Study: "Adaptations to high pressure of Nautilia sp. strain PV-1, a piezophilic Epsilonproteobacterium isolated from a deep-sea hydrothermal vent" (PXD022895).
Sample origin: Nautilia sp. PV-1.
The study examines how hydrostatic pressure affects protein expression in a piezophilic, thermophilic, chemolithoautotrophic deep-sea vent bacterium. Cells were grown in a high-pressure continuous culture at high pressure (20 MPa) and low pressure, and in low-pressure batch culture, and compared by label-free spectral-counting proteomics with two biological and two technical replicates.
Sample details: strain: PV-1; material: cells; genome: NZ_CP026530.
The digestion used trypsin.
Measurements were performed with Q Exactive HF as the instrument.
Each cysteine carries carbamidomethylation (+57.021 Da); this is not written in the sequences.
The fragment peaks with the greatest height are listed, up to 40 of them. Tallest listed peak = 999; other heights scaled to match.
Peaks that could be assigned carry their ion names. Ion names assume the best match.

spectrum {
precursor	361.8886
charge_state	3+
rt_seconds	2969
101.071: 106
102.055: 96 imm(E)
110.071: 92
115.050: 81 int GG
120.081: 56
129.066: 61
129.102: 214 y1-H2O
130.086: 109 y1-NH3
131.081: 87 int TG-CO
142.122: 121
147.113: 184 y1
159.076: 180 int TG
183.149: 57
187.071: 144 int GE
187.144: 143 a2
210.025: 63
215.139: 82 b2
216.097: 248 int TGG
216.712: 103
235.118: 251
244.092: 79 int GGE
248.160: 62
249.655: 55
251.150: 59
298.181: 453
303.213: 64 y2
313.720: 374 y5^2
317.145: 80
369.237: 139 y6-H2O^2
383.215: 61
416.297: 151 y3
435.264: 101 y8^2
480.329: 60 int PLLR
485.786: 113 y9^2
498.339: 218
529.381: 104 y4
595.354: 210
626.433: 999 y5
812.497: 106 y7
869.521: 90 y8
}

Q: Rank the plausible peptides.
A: LTGGEPLLRK
Reliability: 0.99

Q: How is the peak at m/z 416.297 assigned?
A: m/z: 416.297 | Ion: y3 | Description: the last 3 residues (LRK), charge 1+

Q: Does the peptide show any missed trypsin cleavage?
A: 1, after R9.

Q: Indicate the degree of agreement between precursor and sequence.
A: The theoretical m/z is 361.8889, which gives an error of -0.8 ppm.

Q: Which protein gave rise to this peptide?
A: GTP 3',8-cyclase (moaA, B9L851, Nautilia profundicola), residues 65 to 74.